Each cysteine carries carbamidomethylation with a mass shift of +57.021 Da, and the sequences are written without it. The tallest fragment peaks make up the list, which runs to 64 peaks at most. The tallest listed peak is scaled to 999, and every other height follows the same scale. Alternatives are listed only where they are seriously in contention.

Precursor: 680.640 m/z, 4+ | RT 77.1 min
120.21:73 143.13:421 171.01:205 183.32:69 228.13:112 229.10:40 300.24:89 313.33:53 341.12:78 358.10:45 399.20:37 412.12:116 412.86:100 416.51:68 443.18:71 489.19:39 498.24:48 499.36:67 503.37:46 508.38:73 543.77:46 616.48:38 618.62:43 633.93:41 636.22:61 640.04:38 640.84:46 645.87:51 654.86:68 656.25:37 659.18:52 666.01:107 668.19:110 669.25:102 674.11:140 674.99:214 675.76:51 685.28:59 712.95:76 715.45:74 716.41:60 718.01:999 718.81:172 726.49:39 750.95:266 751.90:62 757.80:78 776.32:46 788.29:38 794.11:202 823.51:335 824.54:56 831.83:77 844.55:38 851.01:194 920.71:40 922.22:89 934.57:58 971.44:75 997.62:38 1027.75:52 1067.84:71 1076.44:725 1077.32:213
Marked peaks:
715.45  y6
794.11  y14(2+)
1027.75  y18(2+)
1076.44  y19(2+) +P
718.01  y19(3+)
750.95  y20(3+) +V
171.01  b2 +AV
228.13  b3 +G
341.12  b4 +L
143.13  a2
Likeliest peptide: AVGLEVPLVVRLEGTNVEEGKEIIR
Confidence in the match: highly likely
Modified residues: none
Elemental formula: C120H207N33O38
Intensity explained: 43%
Bond coverage: 8 of 24
From protein: Succinate--CoA ligase [ADP-forming] subunit beta (sucC, A0A1S1P7B2)
Organism: Methylorubrum extorquens
Measured neutral mass: 2718.531 Da
Order not shown by the fragments: A1-V2, L8-R11, L12-E19, G20-R25

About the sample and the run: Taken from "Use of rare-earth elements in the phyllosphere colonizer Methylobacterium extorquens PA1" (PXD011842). The sample is from Methylorubrum extorquens PA1. Sample conditions: strain: PA1; material: bacterial cells; setting: in planta (Arabidopsis thaliana phyllosphere). enzyme=trypsin. Instrument: Orbitrap Fusion; fragmentation: HCD. Fragment masses are of low resolution, good to about 0.5 m/z.